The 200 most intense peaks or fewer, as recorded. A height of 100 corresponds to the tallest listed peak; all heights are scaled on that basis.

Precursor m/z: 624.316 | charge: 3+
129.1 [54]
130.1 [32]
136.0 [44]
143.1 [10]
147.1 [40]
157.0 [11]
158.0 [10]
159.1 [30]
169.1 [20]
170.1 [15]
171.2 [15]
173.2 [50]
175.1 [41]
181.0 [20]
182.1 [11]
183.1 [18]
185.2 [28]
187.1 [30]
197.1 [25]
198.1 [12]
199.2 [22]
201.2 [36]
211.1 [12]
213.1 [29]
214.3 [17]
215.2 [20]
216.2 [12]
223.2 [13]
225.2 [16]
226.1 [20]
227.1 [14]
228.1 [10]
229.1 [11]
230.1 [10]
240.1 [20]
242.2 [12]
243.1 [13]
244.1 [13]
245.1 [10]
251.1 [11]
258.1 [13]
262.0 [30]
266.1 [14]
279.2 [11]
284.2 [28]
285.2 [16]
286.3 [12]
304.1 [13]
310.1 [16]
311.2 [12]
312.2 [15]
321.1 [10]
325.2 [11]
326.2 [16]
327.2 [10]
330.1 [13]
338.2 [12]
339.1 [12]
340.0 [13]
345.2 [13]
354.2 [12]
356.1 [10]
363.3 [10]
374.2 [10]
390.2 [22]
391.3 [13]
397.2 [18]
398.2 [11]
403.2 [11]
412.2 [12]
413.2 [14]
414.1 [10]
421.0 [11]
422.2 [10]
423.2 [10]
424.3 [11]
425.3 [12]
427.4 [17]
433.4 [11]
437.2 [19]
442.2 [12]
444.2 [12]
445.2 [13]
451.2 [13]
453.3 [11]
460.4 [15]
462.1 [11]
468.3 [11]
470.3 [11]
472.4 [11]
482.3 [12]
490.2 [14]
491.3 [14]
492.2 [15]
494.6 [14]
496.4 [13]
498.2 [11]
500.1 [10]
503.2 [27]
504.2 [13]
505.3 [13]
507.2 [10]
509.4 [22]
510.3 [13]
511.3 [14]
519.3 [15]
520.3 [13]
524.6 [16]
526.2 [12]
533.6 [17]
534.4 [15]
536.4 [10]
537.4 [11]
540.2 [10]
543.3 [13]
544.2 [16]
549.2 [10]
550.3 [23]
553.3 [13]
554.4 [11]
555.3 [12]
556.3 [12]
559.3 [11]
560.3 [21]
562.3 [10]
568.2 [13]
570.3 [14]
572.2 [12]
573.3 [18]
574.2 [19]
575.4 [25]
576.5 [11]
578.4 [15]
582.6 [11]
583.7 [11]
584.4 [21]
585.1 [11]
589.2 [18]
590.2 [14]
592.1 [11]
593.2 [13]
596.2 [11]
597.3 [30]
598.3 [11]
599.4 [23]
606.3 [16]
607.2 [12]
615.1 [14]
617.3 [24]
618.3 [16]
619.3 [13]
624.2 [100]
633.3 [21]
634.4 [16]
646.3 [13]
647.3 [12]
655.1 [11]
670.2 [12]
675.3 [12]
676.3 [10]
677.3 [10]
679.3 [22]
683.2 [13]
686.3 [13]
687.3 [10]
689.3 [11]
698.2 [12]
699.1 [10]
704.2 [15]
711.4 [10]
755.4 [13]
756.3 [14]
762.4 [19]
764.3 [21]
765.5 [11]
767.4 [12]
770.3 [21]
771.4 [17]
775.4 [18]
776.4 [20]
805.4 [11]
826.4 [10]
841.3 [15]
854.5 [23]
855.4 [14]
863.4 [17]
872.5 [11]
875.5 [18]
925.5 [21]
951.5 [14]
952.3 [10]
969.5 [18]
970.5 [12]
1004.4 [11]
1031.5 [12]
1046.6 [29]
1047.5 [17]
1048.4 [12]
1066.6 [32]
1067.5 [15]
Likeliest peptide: NM(ox)QLSNTPDSGISLLHK
ID confidence: 99%
PTMs: oxidation on M2; Theoretical neutral mass: 1869.9255 Da; Share of listed intensity explained: 14%; Backbone bonds with an ion: 11 of 16; Species: Mus musculus
Fragment annotation:
147.1 y1
284.2 y2
397.2 y3
510.3 y4
597.3 y5
854.5 y8
969.5 y9
1066.6 y10
584.4 y11 2+
262.0 b2
503.2 b4
704.2 b6
509.4 b9 2+
129.1 y1-H2O
686.3 b6-H2O
805.4 b7 or y15 2+
598.3 y5 iso1
855.4 y8 iso1
970.5 y9 iso1
1067.5 y10 iso1

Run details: Source organism: Mus musculus. Sample details: material: endothelial cells. The measurements were made on Orbitrap Fusion Lumos. Expect fragment mass errors of up to 0.5 m/z.